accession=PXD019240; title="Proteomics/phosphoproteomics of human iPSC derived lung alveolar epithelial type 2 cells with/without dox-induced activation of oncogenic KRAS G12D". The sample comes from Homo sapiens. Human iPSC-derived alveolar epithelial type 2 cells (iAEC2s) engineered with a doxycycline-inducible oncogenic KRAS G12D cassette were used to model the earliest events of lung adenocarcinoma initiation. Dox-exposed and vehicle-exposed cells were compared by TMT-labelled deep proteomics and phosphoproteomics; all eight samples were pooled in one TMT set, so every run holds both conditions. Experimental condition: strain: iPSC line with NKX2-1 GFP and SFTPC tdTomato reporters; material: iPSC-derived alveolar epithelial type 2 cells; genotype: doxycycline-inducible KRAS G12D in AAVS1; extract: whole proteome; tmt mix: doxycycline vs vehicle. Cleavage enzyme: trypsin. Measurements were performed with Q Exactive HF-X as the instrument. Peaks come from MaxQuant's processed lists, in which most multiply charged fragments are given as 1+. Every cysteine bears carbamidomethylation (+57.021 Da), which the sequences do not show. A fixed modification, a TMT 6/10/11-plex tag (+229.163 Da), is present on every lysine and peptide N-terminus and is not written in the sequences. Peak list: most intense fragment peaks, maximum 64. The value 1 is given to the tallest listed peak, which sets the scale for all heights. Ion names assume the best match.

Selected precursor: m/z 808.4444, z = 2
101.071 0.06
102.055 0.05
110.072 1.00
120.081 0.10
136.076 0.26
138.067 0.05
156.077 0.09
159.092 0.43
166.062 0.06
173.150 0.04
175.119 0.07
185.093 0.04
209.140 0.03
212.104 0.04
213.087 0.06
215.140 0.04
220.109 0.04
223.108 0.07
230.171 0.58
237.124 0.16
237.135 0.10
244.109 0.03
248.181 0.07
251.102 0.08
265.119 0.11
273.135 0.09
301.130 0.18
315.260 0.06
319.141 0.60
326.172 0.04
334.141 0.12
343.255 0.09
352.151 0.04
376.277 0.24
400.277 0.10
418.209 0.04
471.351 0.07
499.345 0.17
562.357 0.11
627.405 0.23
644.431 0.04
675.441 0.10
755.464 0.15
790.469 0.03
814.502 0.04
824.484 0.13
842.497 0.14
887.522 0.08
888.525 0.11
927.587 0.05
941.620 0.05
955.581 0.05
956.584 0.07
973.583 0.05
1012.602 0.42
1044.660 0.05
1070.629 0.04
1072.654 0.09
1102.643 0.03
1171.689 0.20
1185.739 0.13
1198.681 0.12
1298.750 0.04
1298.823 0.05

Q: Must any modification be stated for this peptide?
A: The answer is no.

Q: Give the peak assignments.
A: [(319.14, "y2+"), (418.21, "y3+"), (343.26, "b1+"), (400.28, "b2+"), (499.35, "b3+"), (627.41, "b4+"), (755.46, "b5+"), (842.50, "b6+"), (955.58, "b7+"), (1012.60, "b8+"), (1198.68, "b9+"), (301.13, "y2-H2O+"), (824.48, "b6-H2O+"), (315.26, "a1+"), (471.35, "a3+"), (814.50, "a6+"), (927.59, "a7+"), (209.14, "int VH-CO"), (237.14, "int VH"), (244.11, "int GW"), (101.07, "imm Q"), (110.07, "imm H"), (136.08, "imm Y"), (159.09, "imm W"), (230.17, "intact tag")]

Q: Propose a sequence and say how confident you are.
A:
1) LGVQQSLGWVHY: almost certain, 99%